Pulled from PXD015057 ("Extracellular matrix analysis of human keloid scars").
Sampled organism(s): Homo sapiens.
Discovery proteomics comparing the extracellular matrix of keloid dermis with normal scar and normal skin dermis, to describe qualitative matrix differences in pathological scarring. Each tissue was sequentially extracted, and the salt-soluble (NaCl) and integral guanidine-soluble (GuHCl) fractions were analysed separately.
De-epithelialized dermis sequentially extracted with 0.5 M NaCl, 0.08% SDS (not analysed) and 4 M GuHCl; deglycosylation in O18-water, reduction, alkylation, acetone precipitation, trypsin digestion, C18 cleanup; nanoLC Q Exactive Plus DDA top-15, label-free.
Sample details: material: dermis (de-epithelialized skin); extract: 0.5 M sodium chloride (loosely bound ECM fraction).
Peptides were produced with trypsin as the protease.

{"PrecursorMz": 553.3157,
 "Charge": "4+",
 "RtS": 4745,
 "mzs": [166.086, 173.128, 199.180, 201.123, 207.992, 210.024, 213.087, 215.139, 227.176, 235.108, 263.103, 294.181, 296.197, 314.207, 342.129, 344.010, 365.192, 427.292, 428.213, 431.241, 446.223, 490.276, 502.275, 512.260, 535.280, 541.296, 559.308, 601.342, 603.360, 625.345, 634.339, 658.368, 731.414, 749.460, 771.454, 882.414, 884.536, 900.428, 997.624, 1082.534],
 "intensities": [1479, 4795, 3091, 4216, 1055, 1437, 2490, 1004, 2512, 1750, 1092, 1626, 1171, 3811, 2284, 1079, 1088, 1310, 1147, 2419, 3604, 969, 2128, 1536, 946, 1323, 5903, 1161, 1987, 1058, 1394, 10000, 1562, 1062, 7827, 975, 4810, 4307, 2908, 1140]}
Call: STKEIPDEISILLLGVAHFK
Confidence: 0.99
Other possibilities: none
Error: -1.0 ppm
Cleavages seen: 11 of 19
Species: Homo sapiens
Neutral mass: 2209.234 Da
Ion assignments:
m/z 658.368: y6
m/z 771.454: y7
m/z 559.308: b5
m/z 884.536: y8
m/z 900.428: b8
m/z 201.123: y5^3
m/z 314.207: int ISI
m/z 446.223: b4
m/z 199.180: int IL-28
m/z 997.624: y9
m/z 227.176: int IL
m/z 213.087: int PD
m/z 431.241: y3
m/z 342.129: int PDE
m/z 502.275: y4
m/z 294.181: y2
m/z 541.296: b5-18
m/z 427.292: int ISIL
m/z 296.197: int ISI-18
m/z 601.342: y5
m/z 428.213: b4-18
m/z 1082.534: b10-18
m/z 365.192: int GVAH
m/z 882.414: b8-18